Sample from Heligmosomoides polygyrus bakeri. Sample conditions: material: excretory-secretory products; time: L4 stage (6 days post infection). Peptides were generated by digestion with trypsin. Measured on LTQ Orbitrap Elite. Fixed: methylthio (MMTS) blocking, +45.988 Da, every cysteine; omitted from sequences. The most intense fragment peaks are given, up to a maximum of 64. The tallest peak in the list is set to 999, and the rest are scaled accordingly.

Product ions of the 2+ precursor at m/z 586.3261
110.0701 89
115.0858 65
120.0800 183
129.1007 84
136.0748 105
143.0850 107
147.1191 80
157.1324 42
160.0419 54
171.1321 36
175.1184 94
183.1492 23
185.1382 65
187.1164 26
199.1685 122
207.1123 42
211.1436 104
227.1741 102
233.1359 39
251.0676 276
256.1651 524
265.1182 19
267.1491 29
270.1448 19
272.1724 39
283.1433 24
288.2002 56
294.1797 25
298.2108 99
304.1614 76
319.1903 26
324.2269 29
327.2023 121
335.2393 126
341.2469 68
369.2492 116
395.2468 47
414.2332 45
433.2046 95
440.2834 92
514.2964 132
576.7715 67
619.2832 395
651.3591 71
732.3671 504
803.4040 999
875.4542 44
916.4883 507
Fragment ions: 175.1184 (y(1) +R), 304.1614 (y(2) +E), 433.2046 (y(3) +E), 619.2832 (y(4) +W), 732.3671 (y(5) +L), 803.4040 (y(6) +A), 916.4883 (y(7) +L), 256.1651 (b(3) +AAL), 369.2492 (b(4) +L), 440.2834 (b(5) +A), 115.0858 (a(2)), 227.1741 (internal LL), 298.2108 (internal ALL)
Peptide: AALLALWEER
Est. probability: 99%
Runners-up: none found
Mods: none; Chemical formula: C54H86N14O15; Calculated mass: 1170.6397 Da; Protein: Spectrin alpha chain (HPBE_LOCUS10566, A0A183FRS8); Residues: 464-473; Observed mass: 1170.638 Da; Residues the ladder does not order: A1-L3